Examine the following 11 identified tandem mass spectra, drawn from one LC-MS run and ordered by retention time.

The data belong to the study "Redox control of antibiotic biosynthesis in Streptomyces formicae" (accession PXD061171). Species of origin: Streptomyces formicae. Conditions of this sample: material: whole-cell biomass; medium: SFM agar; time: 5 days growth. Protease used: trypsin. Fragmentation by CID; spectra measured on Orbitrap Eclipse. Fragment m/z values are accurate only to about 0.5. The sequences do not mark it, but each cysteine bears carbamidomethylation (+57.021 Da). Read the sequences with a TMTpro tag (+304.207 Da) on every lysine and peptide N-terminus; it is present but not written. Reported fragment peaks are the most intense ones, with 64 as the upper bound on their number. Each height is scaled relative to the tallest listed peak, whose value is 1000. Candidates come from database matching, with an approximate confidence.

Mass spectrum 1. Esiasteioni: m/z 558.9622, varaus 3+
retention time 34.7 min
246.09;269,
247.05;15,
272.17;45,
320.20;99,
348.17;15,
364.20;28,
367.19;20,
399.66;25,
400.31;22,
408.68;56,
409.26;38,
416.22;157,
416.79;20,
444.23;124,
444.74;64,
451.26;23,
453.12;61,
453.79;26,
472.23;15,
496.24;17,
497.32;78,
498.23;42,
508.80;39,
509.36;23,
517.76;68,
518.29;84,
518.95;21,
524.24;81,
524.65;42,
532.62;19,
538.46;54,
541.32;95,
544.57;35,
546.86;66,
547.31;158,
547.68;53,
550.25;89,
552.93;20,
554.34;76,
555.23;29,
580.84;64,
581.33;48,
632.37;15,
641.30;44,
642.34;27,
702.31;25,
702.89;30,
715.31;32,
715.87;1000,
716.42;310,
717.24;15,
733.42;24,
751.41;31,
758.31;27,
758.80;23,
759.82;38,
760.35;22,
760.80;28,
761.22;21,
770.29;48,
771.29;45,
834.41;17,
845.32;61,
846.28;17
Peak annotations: y(2) 272.17 | y(3) 400.31 | b(2)-NH3 416.22 | b(8)-H2O^2+ 444.23 | y(4) 497.32 | a(4) 547.31 | y(5) 554.34 | y(5) isotope 555.23 | b(6) 733.42 | y(7) 770.29
Candidate: AGAAGTTAESGPQPR (very likely)
Molecular formula: C63[13C]7H116N20[15N]2O25; Bond coverage: 6 of 14; Residues whose order the peaks leave open: A1-T6, T7-A8, E9-S10, P14-R15

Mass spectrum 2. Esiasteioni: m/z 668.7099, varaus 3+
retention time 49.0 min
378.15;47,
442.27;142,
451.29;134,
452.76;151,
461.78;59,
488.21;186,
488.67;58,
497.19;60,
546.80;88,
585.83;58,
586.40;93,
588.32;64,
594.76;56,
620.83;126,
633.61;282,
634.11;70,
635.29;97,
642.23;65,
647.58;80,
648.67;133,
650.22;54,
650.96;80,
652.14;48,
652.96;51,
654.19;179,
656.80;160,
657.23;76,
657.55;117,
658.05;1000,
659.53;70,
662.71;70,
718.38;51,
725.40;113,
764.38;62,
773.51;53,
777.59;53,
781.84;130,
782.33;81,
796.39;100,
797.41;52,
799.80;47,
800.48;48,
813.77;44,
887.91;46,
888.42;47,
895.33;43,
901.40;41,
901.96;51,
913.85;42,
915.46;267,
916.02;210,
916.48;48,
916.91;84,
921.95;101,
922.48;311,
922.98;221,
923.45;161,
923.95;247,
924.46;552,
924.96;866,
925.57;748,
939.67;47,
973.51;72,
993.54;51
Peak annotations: y(4) 442.27 | b(9)^2+ 546.80 | y(13)^2+ 620.83 | b(4) 635.29 | y(7)-NH3 725.40 | b(5) 764.38 | b(14)^2+ 781.84 | y(8)-NH3 796.39 | y(8)-NH3 isotope 797.41 | b(17)^2+ 915.46 | b(7) 922.48 | b(8) 993.54
Candidate: TGTAEGTAVVAGSRPGLR (very likely)
Molecular formula: C78[13C]7H147N25[15N]2O28; Bond coverage: 7 of 17; Residues whose order the peaks leave open: T1-A4, G6-T7, V10-R14, P15-L17

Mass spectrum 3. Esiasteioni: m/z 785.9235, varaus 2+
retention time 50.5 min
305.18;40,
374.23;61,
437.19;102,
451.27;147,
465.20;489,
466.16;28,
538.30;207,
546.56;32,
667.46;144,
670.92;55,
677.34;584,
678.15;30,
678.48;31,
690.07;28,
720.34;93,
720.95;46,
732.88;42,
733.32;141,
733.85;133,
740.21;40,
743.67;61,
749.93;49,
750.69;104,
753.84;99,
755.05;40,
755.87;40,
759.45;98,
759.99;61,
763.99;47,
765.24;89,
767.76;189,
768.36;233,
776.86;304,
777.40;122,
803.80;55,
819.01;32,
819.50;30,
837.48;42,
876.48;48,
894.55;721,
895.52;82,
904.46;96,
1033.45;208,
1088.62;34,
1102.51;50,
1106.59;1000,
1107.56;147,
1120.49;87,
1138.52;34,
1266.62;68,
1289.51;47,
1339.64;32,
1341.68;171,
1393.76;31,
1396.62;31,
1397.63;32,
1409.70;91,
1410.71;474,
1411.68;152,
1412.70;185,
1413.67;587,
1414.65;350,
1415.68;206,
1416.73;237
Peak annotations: a(1) 437.19 | y(1) 451.27 | b(1) 465.20 | b(1) isotope 466.16 | y(2) 538.30 | y(3) 667.46 | b(3) 677.34 | b(3) isotope 678.15 | parent-H2O^2+ 776.86 | y(5)-H2O 819.50 | y(5) 837.48 | y(6) 894.55 | y(6) isotope 895.52 | b(6) 904.46 | b(7) 1033.45 | y(8)-H2O 1088.62 | b(8)-H2O 1102.51 | y(8) 1106.59 | y(8) isotope 1107.56 | b(8) 1120.49
Candidate: CPDGGLESK (near certain)
Molecular formula: C54[13C]14H113N13[15N]4O22S; Bond coverage: 6 of 8; Residues whose order the peaks leave open: P2-D3, G5-L6

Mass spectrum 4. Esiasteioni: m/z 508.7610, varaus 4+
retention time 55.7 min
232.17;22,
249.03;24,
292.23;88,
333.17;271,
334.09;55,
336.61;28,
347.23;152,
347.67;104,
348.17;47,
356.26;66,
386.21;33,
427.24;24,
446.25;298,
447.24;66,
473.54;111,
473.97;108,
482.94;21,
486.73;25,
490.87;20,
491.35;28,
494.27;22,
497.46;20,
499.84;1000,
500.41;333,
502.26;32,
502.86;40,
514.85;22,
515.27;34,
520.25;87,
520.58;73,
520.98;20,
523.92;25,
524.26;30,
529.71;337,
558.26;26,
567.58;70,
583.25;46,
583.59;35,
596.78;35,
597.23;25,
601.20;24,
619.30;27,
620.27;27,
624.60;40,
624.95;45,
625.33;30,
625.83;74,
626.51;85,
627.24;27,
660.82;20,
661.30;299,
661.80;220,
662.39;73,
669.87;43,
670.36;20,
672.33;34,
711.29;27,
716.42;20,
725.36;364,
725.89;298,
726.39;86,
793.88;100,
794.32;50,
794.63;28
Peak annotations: y(2) 232.17 | y(5)^2+ 292.23 | y(3) 333.17 | y(6)-H2O^2+ 347.23 | y(4) 446.25 | y(4) isotope 447.24 | y(11)^3+ 473.54 | b(9)^3+ 529.71 | y(5) 583.25 | b(7)^2+ 661.30 | b(8)^2+ 725.36 | b(9)^2+ 793.88
Candidate: YFREEYEQHITGR (near certain)
Molecular formula: C85[13C]7H135N23[15N]2O27; Bond coverage: 6 of 12; Residues whose order the peaks leave open: Y1-F2, R3-E7, G12-R13

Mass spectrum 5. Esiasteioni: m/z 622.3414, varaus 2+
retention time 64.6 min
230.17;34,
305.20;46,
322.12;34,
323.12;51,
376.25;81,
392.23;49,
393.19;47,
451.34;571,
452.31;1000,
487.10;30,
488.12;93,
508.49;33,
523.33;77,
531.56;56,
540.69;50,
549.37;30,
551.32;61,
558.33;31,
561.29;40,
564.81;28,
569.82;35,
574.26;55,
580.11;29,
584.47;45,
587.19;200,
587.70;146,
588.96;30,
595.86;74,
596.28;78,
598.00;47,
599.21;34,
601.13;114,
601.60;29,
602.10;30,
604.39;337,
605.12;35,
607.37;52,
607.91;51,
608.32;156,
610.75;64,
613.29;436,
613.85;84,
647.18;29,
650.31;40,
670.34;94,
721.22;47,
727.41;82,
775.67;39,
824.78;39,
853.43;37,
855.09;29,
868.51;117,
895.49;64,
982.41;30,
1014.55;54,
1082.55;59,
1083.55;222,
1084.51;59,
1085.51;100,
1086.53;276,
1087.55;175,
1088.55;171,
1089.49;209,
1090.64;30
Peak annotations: b(1) 376.25 | b(2) 523.33 | y(6) 574.26 | parent-H2O^2+ 613.29 | b(3) 670.34 | b(4) 727.41 | y(8) 868.51 | b(6) 895.49
Candidate: AFFGPASSR (very likely)
Molecular formula: C51[13C]7H87N13[15N]2O15; Bond coverage: 5 of 8; Residues whose order the peaks leave open: P5-A6, S7-R9

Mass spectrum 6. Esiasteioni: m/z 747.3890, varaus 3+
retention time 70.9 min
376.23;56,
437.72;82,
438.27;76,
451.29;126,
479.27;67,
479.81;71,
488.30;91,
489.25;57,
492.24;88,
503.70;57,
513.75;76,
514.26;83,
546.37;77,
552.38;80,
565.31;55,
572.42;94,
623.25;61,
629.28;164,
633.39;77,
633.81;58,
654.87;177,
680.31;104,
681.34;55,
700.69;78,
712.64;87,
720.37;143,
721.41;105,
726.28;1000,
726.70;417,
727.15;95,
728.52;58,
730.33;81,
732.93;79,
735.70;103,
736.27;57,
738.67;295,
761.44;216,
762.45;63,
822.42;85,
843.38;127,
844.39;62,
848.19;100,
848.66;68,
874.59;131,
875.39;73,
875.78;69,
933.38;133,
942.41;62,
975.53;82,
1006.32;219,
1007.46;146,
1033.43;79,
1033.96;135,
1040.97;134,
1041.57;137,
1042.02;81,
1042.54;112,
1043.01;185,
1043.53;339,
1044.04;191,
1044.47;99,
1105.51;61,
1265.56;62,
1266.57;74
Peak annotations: b(1) 376.23 | y(4) 492.24 | y(8)^2+ 503.70 | b(3) 546.37 | y(5) 629.28 | b(4) 633.39 | y(6)-H2O 726.28 | b(5) 761.44 | b(5) isotope 762.45 | y(7) 843.38 | y(7) isotope 844.39 | y(14)^2+ 848.19 | b(6) 874.59 | y(16)^2+ 933.38 | b(7) 975.53 | y(8) 1006.32 | y(8) isotope 1007.46 | b(16)^2+ 1033.96 | y(9) 1105.51 | y(10) 1265.56
Candidate: AIGSQLTCVYVDHGLM(ox)R (near certain)
Molecular formula: C90[13C]7H159N25[15N]2O29S2; Bond coverage: 12 of 16; Residues whose order the peaks leave open: I2-G3, V11-D12, G14-M16

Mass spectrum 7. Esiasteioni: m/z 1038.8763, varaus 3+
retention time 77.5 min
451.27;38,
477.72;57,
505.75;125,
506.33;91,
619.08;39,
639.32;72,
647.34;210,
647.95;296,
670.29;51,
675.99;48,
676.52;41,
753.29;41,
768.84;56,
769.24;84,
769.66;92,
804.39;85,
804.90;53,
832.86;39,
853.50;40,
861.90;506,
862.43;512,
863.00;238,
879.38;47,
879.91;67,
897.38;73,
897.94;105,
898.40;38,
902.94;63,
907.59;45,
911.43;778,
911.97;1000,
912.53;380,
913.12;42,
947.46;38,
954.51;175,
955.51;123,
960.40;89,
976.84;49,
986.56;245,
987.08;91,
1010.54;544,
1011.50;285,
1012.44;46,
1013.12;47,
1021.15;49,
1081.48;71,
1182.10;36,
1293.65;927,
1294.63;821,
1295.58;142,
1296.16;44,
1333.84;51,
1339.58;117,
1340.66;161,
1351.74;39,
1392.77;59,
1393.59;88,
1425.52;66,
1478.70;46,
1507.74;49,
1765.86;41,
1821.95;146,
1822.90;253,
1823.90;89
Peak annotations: y(1) 451.27 | b(7)^2+ 477.72 | y(6)^2+ 505.75 | y(3) 639.32 | y(8)^2+ 647.34 | b(11)^2+ 675.99 | y(4) 753.29 | b(13)^2+ 769.24 | b(14)^2+ 804.39 | b(15)^2+ 862.43 | b(16)^2+ 911.97 | b(7) 954.51 | b(7) isotope 955.51 | b(17)^2+ 960.40 | y(6) 1010.54 | y(6) isotope 1011.50 | y(8) 1293.65 | y(8) isotope 1294.63 | y(9) 1392.77 | y(10) 1507.74 | b(16) 1821.95
Candidate: AVHTLGAPLADGEADVPWPCNSTK (near certain)
Molecular formula: C125[13C]14H218N32[15N]4O42S; Bond coverage: 11 of 23; Residues whose order the peaks leave open: A1-A7, P8-D11, G12-E13, P19-C20, S22-T23

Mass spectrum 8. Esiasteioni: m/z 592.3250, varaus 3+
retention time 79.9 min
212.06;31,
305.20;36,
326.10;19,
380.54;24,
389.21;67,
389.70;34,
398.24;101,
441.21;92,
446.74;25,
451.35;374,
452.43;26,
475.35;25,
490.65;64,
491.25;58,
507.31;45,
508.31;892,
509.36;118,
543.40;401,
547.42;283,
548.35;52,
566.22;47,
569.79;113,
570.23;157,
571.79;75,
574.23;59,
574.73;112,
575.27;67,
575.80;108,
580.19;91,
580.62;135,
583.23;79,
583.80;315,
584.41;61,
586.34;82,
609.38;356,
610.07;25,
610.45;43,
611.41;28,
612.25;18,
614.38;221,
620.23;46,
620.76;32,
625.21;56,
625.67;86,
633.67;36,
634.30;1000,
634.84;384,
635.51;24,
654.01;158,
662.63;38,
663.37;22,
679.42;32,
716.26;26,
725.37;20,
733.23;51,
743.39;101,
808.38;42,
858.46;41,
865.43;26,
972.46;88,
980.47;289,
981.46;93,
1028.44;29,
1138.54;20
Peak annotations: y(3)^2+ 305.20 | y(4)^2+ 398.24 | y(1) 451.35 | y(2) 508.31 | y(2) isotope 509.36 | b(2)-H2O 547.42 | b(2)-H2O isotope 548.35 | b(7)-H2O^2+ 574.73 | b(7)^2+ 583.80 | parent-H2O^3+ 586.34 | y(3) 609.38 | b(8)^2+ 634.30 | b(9)-H2O^2+ or y(9)-NH3^2+ 654.01 | b(3) 679.42 | b(4) 808.38 | b(5) 865.43 | b(6) 980.47 | b(6) isotope 981.46
Candidate: FLNEGDWTGK (near certain)
Molecular formula: C69[13C]14H125N15[15N]4O23; Bond coverage: 7 of 9; Residues whose order the peaks leave open: F1-N3

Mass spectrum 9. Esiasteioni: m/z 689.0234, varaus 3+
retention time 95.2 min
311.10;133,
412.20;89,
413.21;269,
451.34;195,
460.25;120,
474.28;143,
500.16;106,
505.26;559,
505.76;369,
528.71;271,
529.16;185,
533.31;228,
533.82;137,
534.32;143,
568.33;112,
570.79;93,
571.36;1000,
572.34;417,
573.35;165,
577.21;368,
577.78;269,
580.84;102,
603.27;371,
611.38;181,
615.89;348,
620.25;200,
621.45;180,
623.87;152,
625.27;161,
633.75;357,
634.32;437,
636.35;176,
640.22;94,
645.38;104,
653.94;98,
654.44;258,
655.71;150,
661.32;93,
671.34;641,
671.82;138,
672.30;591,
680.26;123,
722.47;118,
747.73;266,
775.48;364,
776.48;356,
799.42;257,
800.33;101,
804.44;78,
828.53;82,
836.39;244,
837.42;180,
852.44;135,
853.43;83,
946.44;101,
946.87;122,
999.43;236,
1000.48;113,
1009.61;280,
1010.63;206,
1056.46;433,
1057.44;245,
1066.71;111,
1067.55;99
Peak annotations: y(3) 474.28 | y(8)^2+ 505.26 | b(7)^2+ 528.71 | y(9)^2+ 533.82 | y(4) 571.36 | y(4) isotope 572.34 | b(8)^2+ 577.21 | b(3) 620.25 | b(9)^2+ 633.75 | y(6) 799.42 | y(6) isotope 800.33 | b(5) 836.39 | b(14)^2+ 946.44 | b(6) 999.43 | b(6) isotope 1000.48 | y(8) 1009.61 | y(8) isotope 1010.63 | b(7) 1056.46 | b(7) isotope 1057.44 | y(9) 1066.71
Candidate: EDASEYGPLLDPLWR (near certain)
Molecular formula: C88[13C]7H142N20[15N]2O29; Bond coverage: 9 of 14; Residues whose order the peaks leave open: E1-A3, S4-E5, L10-D11, L13-W14

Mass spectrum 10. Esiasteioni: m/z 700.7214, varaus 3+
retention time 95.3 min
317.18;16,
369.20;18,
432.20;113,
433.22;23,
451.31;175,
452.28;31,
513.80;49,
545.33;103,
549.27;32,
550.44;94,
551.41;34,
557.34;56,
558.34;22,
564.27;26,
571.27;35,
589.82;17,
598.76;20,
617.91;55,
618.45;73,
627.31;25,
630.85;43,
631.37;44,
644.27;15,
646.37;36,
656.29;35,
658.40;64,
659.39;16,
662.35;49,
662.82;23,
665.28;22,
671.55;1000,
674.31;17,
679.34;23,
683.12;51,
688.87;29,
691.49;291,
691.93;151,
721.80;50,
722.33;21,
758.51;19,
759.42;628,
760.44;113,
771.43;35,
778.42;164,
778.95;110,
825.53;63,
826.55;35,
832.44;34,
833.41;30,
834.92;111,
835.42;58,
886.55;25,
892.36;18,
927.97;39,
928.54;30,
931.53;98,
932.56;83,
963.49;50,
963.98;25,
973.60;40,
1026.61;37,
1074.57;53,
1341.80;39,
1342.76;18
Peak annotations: y(3) 317.18 | y(4) 432.20 | y(4) isotope 433.22 | y(5) 545.33 | b(2) 549.27 | b(8)^2+ 564.27 | b(3) 646.37 | y(6) 658.40 | y(6) isotope 659.39 | y(13)^2+ 671.55 | b(4) 759.42 | b(4) isotope 760.44 | y(7) 771.43 | b(12)^2+ 778.42 | b(13)^2+ 834.92 | y(8) 886.55 | b(15)^2+ 927.97 | b(16)^2+ 963.49 | y(9) 973.60 | b(7) 1026.61 | y(10) 1074.57 | y(13) 1341.80 | y(13) isotope 1342.76
Candidate: EDPIPGITSDLIIDAAR (near certain)
Molecular formula: C86[13C]7H155N21[15N]2O31; Bond coverage: 13 of 16; Residues whose order the peaks leave open: E1-D2, P5-I7

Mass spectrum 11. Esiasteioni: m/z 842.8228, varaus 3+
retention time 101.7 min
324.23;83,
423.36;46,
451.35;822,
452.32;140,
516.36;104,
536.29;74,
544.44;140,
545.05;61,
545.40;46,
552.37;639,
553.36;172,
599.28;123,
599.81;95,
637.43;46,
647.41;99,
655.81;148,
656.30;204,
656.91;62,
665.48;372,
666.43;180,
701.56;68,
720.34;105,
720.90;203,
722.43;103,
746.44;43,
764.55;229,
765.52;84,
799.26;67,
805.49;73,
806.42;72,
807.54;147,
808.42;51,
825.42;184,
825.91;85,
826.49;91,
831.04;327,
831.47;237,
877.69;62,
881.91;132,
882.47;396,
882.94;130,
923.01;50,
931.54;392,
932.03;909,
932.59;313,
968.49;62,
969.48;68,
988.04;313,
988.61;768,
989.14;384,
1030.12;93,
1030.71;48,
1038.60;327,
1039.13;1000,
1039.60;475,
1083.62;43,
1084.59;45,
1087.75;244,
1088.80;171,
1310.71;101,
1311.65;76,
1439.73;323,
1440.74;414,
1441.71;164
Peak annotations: y(1) 451.35 | y(1) isotope 452.32 | a(2) 536.29 | y(7)^2+ 544.44 | y(2) 552.37 | y(2) isotope 553.36 | b(9)^2+ 599.28 | b(10)^2+ 655.81 | y(3) 665.48 | y(3) isotope 666.43 | b(11)^2+ 720.34 | y(11)^2+ 722.43 | y(4)-H2O 746.44 | y(4) 764.55 | y(4) isotope 765.52 | b(5) 805.49 | b(13)^2+ 825.42 | y(5) 877.69 | b(14)^2+ 882.47 | b(15)^2+ 931.54 | b(6) 968.49 | b(16)^2+ 988.04 | b(17)^2+ 1038.60 | b(7) 1083.62 | y(7) 1087.75 | y(7) isotope 1088.80 | b(10) 1310.71 | b(10) isotope 1311.65 | b(11) 1439.73
Candidate: CVVAAYDGGLEPILVLTK (near certain)
Molecular formula: C103[13C]14H194N22[15N]4O32S; Bond coverage: 11 of 17; Residues whose order the peaks leave open: C1-A5, P12-I13